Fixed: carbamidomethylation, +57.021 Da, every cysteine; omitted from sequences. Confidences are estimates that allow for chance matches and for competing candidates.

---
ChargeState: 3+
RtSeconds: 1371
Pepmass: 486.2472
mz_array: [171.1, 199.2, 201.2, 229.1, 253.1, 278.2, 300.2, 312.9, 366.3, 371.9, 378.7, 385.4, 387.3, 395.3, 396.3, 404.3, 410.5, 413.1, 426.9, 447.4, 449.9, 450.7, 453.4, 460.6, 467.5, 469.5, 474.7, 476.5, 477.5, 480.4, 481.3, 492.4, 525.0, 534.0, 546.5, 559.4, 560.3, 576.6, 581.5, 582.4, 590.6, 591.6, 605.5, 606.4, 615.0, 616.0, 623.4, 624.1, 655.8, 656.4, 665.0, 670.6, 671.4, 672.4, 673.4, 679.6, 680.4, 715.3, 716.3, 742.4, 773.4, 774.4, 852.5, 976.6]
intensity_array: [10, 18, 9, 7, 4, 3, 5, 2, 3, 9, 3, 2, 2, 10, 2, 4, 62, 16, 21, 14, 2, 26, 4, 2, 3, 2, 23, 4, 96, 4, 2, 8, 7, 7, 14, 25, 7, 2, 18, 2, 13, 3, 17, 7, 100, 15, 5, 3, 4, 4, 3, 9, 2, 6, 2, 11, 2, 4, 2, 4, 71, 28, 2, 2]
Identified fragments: 201.2 a2 | 229.1 b2 | 278.2 y2 | 366.3 b3 | 371.9 y6++ | 410.5 y10+++ | 426.9 b7++ | 492.4 y4 | 534.0 b9++ | 546.5 y9++ | 581.5 b10-H2O++ | 590.6 b10++ | 605.5 y5 | 606.4 y5 isotope | 615.0 y10++ | 655.8 b11++ | 670.6 y11-H2O++ | 679.6 y11++ | 715.3 b6 | 716.3 b6 isotope | 742.4 y6 | 852.5 b7 | 976.6 y8
Hits: {"VEHDYAHITLMK": 0.99}
Mods: none | Chemical formula: C65H101N17O19S | Theoretical neutral mass: 1455.7180 Da | Precursor error: +1.2 ppm | Bonds covered: 10 of 11 | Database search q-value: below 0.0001 | Observed mass: 1455.720 Da

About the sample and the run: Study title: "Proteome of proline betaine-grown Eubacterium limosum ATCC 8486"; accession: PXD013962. Organism(s): Eubacterium limosum. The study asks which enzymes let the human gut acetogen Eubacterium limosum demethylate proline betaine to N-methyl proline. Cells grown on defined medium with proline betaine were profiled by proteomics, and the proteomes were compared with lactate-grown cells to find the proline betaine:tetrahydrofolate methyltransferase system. Anaerobic cultures harvested at OD600 0.45; cryogrinding, RIPA and urea/thiourea lysis, TCA precipitation, trypsin digestion; 2D LC (high-pH C18, 8 fractions, then low-pH C18) on Orbitrap Fusion with CID/ETD ion-trap MS2. The sample: strain: ATCC 8486; material: cells; medium: defined medium with 50 mM proline betaine; treatment: growth substrate proline betaine. Protease for the digest: trypsin. Measurements were performed with Orbitrap Fusion as the instrument. Expect fragment mass errors of up to 0.5 m/z.